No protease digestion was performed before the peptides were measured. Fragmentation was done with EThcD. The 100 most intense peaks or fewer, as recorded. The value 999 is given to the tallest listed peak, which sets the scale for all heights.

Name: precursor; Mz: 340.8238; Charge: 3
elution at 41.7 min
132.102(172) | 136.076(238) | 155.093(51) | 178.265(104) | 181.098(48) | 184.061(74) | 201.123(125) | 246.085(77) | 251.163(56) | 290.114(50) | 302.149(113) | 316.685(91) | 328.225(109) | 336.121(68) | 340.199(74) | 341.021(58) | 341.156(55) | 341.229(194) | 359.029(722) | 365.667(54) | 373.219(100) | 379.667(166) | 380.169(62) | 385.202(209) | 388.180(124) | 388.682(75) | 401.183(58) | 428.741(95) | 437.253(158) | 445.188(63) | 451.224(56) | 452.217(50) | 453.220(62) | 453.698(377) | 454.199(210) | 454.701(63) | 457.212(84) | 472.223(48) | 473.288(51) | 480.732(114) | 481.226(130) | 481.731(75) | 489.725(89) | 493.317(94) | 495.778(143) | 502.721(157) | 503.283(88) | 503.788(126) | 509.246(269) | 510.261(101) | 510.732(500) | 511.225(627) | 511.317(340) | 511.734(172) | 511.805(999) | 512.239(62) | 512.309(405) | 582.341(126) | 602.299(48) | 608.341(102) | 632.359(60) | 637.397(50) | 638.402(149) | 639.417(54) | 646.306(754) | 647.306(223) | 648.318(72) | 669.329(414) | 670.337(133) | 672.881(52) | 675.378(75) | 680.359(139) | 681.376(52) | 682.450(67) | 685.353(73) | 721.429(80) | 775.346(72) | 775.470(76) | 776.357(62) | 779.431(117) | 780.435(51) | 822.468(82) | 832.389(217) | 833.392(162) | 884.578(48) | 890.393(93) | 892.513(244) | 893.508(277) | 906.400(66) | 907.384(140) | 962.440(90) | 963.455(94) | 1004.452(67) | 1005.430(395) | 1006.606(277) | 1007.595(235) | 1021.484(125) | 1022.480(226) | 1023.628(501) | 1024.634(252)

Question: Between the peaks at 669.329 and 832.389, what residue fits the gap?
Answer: The match is tyrosine (Y): gap 163.060, residue mass 163.063.

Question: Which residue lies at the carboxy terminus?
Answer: That is leucine or isoleucine (L/I).

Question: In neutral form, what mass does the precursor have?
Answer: By the relation M = (m/z − 1.00728) × 3, M is 1019.450 Da.

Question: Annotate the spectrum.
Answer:
132.102 → y1
685.353 → y5
453.220 → y7++
669.329 → z5
832.389 → z6
336.121 → b3
379.667 → b6++
445.188 → b7++
646.306 → c5
775.346 → c6
388.180 → c6++
906.400 → c7
453.698 → c7++
670.337 → z5+H
510.732 → p++
136.076 → immonium Y
380.169 → b6++ isotope
388.682 → c6++ isotope
454.199 → c7++ isotope
454.701 → c7++ 2nd isotope
647.306 → c5 isotope
833.392 → z6 isotope

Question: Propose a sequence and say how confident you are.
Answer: DGYRHEML [near certain]

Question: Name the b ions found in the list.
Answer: b3, b6 and b7.

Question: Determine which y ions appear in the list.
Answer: y1, y5 and y7.

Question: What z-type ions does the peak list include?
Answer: z5 and z6.